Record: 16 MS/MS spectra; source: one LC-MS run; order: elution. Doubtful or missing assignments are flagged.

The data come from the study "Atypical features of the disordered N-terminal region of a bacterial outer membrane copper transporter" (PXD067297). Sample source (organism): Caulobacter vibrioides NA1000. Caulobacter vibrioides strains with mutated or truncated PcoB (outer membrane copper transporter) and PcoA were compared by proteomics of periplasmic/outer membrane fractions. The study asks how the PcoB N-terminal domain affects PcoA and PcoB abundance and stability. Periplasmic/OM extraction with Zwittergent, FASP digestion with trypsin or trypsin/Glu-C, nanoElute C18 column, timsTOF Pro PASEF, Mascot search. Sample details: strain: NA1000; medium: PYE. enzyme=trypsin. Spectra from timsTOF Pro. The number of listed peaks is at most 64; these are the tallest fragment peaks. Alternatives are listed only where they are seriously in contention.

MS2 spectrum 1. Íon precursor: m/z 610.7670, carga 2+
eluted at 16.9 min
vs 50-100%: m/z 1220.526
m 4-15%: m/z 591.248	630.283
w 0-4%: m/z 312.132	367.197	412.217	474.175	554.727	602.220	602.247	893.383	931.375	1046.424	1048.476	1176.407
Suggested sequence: GDRFDPENDR [0.90]
Peak identities: y5 = 630.28, y8 = 1048.48, b5 = 591.25, b8 = 931.38, b9 = 1046.42, b3-NH3 = 312.13, precursor-NH3^2 = 602.25, precursor = 1220.53

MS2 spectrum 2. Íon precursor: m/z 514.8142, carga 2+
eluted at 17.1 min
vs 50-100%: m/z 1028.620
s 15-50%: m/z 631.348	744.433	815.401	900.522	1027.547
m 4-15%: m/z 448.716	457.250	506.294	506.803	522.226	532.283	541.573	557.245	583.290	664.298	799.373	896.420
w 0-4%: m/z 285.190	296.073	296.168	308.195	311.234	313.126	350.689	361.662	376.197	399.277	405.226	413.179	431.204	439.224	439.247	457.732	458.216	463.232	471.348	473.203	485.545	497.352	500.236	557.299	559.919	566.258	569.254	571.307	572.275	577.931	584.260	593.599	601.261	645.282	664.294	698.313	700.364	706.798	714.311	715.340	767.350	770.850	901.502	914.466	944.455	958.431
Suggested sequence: KGVLVQGATR [0.60]
Peak identities: y5 = 532.28, y6 = 631.35, y7 = 744.43, y9 = 900.52, b3 = 285.19, precursor-NH3^2 = 506.29, precursor = 1028.62

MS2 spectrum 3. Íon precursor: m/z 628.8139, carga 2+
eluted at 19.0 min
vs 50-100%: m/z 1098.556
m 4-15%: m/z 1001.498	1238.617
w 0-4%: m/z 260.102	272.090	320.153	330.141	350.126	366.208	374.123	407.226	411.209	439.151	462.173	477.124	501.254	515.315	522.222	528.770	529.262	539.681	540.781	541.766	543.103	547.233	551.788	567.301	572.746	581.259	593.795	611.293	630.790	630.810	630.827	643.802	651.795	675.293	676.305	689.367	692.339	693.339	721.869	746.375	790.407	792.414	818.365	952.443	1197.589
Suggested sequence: ASPPNTPANPYK [0.65]
Peak identities: y3 = 407.23, y6 = 689.37, y7 = 790.41, y9 = 1001.50, y9^2 = 501.25, y10 = 1098.56, y10-H2O^2 = 540.78

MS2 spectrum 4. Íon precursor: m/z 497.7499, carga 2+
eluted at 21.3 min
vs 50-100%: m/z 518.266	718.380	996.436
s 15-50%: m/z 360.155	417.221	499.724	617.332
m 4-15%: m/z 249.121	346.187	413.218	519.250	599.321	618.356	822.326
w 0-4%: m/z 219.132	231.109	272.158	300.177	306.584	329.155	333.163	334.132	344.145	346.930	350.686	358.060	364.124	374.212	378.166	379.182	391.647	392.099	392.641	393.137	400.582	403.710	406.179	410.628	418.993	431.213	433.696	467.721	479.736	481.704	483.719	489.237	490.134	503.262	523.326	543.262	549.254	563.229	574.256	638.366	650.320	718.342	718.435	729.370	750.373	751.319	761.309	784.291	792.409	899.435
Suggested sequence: EFTVTANGR [0.99]
Peak identities: y3 = 346.19, y4 = 417.22, y5 = 518.27, y6 = 617.33, y7 = 718.38, b3 = 378.17, y3-NH3 = 329.16, y6-H2O = 599.32, y7-H2O^2 = 350.69, b3-H2O = 360.16, a2 = 249.12, precursor-NH3^2 = 489.24, int(VTA) = 272.16

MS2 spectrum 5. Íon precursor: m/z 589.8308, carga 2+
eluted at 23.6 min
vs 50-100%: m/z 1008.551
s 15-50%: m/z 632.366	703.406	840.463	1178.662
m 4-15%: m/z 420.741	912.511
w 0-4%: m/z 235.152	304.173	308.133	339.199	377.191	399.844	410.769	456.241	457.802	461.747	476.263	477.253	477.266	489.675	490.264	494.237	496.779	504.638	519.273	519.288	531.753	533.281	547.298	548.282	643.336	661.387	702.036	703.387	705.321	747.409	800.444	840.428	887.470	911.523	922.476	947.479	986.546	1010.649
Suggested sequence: GLPAHALSASVR [0.99]
Peak identities: y5 = 519.29, y6 = 632.37, y7 = 703.41, y8 = 840.46, y8^2 = 420.74, y10 = 1008.55, b4 = 339.20, b5 = 476.26, b6 = 547.30, b8 = 747.41, b9-H2O = 800.44, b10-H2O = 887.47, b11-H2O = 986.55, precursor = 1178.66, int(PAHA) = 377.19

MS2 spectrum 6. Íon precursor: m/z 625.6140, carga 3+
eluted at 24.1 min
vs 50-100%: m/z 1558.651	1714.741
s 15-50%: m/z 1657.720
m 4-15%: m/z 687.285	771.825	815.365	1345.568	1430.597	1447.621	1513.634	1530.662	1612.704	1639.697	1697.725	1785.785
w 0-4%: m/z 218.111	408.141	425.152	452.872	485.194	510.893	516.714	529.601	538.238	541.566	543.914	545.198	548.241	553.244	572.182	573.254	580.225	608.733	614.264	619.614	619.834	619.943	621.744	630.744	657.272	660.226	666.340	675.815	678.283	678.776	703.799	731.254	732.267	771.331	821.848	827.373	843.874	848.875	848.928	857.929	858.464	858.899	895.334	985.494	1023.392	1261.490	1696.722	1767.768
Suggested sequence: YEDHDAYGAHTLGQVGAA [0.99]
Peak identities: y3 = 218.11, b3 = 408.14, b4 = 545.20, b5 = 660.23, b6 = 731.25, b10^2 = 580.23, b11^2 = 630.74, b12^2 = 687.29, b13 = 1430.60, b14 = 1558.65, b15 = 1657.72, b16 = 1714.74, b17 = 1785.79, b11-H2O^2 = 621.74, b12-H2O^2 = 678.28, b14-NH3^2 = 771.33, b15-H2O = 1639.70, b16-H2O = 1696.72, b16-NH3 = 1697.73, b16-H2O^2 = 848.88, b17-H2O = 1767.77, a14 = 1530.66, precursor-H2O^3 = 619.61, precursor-NH3^3 = 619.94

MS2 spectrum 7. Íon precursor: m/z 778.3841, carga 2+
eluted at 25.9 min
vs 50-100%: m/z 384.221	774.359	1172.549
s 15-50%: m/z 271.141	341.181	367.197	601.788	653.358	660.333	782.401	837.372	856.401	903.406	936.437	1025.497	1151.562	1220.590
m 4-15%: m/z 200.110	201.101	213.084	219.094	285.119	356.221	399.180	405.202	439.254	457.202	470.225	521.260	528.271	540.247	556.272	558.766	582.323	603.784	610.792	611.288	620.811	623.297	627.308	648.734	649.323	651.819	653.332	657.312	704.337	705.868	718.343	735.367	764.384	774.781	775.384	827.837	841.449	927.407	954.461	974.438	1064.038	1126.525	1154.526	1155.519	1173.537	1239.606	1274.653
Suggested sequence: AQALPTAEGPSQSVAE [0.90]
Peak identities: y2 = 219.09, y4 = 405.20, y8 = 774.36, y9 = 903.41, y10 = 974.44, y12 = 1172.55, b3 = 271.14, b4 = 384.22, b6 = 582.32, b7 = 653.36, b8 = 782.40, b12 = 1151.56, y12-H2O = 1154.53, y12-NH3 = 1155.52, b4-NH3 = 367.20, b8-H2O = 764.38, b13-H2O = 1220.59

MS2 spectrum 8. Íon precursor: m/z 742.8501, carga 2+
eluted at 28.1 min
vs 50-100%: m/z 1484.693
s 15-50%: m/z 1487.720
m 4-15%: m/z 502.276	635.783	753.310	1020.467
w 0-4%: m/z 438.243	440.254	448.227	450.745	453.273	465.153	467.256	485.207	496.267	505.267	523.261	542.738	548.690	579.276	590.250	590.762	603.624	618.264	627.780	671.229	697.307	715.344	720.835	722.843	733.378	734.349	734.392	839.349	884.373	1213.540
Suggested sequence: TLGGHGDDMVPMVR [0.90]
Peak identities: y4 = 502.28, y11 = 1213.54, y12^2 = 635.78, b6 = 523.26, b8 = 753.31, b5-H2O = 448.23, precursor-NH3^2 = 734.35, precursor = 1484.69

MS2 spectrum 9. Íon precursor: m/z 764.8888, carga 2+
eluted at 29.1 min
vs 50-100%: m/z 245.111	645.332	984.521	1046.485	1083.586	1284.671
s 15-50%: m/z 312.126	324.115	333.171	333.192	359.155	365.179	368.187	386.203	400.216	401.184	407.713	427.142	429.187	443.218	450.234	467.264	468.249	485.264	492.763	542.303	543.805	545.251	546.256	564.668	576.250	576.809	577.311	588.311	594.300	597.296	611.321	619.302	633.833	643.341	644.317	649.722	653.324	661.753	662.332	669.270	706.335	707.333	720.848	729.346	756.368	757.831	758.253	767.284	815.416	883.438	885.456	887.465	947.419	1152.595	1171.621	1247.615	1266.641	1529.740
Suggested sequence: VRPDAQFAVVSNPE [0.99]
Peak identities: y2 = 245.11, y3 = 359.16, y5 = 545.25, y6 = 644.32, b4 = 468.25, b7^2 = 407.71, b8 = 885.46, b9 = 984.52, b9^2 = 492.76, b10 = 1083.59, b10^2 = 542.30, b12 = 1284.67, y13-H2O^2 = 706.34, b11-H2O = 1152.60, b11-H2O^2 = 576.81, b11-NH3^2 = 577.31, b12-H2O = 1266.64, b12-H2O^2 = 633.83, precursor-NH3^2 = 756.37, int(VVSN) = 400.22

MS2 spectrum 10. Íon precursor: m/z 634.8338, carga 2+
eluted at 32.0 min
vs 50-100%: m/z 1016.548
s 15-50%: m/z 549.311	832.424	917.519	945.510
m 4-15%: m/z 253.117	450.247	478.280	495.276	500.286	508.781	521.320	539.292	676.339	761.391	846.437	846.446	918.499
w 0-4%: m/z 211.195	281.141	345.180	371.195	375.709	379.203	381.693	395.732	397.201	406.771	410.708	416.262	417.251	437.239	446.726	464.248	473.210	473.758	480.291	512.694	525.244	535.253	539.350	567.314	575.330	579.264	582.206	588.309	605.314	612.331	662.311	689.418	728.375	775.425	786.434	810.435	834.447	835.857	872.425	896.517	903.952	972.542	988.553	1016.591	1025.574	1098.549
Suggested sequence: AVAVHAPADLAYA [0.98]
Peak identities: y2 = 253.12, y4 = 437.24, y11 = 1098.55, b5 = 478.28, b6 = 549.31, b9 = 832.42, b10 = 945.51, b11 = 1016.55, b11^2 = 508.78, b10-H2O^2 = 464.25, a6 = 521.32, a10 = 917.52, a11 = 988.55

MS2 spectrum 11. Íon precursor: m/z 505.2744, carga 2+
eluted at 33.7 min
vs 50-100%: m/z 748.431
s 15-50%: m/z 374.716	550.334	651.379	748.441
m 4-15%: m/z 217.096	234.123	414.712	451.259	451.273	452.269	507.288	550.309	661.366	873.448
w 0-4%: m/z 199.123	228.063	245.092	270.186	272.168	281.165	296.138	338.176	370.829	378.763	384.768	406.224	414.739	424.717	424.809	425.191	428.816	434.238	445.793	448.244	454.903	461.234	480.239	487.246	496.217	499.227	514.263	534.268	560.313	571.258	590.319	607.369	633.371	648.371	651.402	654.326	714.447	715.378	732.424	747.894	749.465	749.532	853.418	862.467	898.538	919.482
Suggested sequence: FNPTVYIR [0.99]
Peak identities: y3 = 451.27, y4 = 550.33, y5 = 651.38, y6 = 748.43, y6^2 = 374.72, y7 = 862.47, y3-NH3 = 434.24, y5-H2O = 633.37, b2-NH3 = 245.09, a2 = 234.12, int(PTVY) = 461.23

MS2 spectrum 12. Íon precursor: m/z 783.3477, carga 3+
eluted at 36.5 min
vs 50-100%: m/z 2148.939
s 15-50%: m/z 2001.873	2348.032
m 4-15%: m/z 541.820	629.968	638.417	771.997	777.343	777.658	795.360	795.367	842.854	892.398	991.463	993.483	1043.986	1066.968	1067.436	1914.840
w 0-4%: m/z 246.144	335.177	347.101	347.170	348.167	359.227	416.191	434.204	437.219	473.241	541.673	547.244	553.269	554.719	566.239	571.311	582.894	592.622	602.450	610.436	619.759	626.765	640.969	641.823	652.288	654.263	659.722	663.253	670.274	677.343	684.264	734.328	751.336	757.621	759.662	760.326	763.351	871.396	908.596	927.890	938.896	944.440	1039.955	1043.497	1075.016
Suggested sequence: AQFSMVYDHYDPVPQHVADE [0.90]
Peak identities: y7 = 795.36, y14^2 = 842.85, y15^2 = 892.40, y16 = 1914.84, y17 = 2001.87, y18 = 2148.94, b3 = 347.17, b4 = 434.20, b13^2 = 777.34, b18^2 = 1043.50, b4-H2O = 416.19, b11-H2O^2 = 670.27, precursor = 2348.03

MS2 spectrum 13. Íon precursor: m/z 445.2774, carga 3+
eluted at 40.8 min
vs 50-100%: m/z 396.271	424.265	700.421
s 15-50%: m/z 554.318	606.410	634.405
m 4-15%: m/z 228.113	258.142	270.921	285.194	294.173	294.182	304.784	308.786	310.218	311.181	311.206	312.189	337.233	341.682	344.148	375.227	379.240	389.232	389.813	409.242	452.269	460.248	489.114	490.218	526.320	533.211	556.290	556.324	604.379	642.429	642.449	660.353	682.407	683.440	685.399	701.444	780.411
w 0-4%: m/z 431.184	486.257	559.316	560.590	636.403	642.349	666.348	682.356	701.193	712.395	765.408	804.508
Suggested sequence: RGPIPLPTLIEK [0.80]
Peak identities: y6 = 700.42, b3 = 311.18, b4 = 424.27, b6 = 634.41, y2-H2O = 258.14, y6-H2O = 682.41, a4 = 396.27, a6 = 606.41, int(LPT-H2O) = 294.18, int(LPT) = 312.19, int(PLPT) = 409.24, int(PTLIE) = 554.32

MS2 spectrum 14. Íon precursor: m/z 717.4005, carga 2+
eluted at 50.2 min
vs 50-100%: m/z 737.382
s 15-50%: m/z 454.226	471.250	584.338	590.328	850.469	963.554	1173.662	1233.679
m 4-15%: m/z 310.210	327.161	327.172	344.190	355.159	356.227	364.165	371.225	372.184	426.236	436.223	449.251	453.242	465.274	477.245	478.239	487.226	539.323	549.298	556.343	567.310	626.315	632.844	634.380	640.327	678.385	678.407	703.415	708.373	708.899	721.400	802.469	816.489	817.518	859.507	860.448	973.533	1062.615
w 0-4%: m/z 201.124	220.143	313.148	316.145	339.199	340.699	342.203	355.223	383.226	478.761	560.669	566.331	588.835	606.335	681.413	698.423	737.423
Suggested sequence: SLGNVIIPHELLE [0.99]
Peak identities: y5 = 640.33, y6 = 737.38, y7 = 850.47, y8 = 963.55, y9 = 1062.62, y10^2 = 588.84, y11 = 1233.68, b2 = 201.12, b4 = 372.18, b5 = 471.25, b6 = 584.34, b11 = 1173.66, b4-NH3 = 355.16, b5-H2O = 453.24, b5-NH3 = 454.23, b6-H2O = 566.33, b6-NH3 = 567.31, a4 = 344.19, a6 = 556.34, precursor-NH3^2 = 708.90, int(IPHE) = 477.25, int(PHELL) = 590.33

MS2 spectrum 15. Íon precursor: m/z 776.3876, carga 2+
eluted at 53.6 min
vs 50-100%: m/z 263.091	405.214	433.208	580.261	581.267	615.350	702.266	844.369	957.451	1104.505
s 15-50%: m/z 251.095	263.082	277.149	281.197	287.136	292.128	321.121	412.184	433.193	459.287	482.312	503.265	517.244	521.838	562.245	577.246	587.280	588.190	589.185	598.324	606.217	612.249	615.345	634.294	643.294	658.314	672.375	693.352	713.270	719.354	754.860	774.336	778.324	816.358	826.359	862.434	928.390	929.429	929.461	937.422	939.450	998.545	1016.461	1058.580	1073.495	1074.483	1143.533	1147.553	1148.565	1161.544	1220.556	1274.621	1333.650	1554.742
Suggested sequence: IYQPIGDNGDFISL [0.85]
Peak identities: y9 = 937.42, y11 = 1147.55, b3 = 405.21, b5 = 615.35, b6 = 672.38, b10 = 1073.50, b11 = 1220.56, b12 = 1333.65, b5-NH3 = 598.32, y11+i = 1148.57

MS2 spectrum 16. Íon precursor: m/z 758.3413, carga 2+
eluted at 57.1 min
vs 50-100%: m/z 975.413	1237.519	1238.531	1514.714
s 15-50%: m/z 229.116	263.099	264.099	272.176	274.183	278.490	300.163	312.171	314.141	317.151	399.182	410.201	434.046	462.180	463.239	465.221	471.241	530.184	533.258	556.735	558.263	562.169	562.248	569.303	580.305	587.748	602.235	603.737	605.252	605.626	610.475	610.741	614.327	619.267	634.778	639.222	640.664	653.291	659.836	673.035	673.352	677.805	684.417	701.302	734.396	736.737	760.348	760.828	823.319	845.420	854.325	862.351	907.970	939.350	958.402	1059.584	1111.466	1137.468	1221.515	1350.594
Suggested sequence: WLGNSTSDNFDLF [0.50]
Peak identities: y8 = 958.40, b4 = 471.24, b5 = 558.26, b9 = 975.41, b11 = 1237.52, b12 = 1350.59, a2 = 272.18, b11+i = 1238.53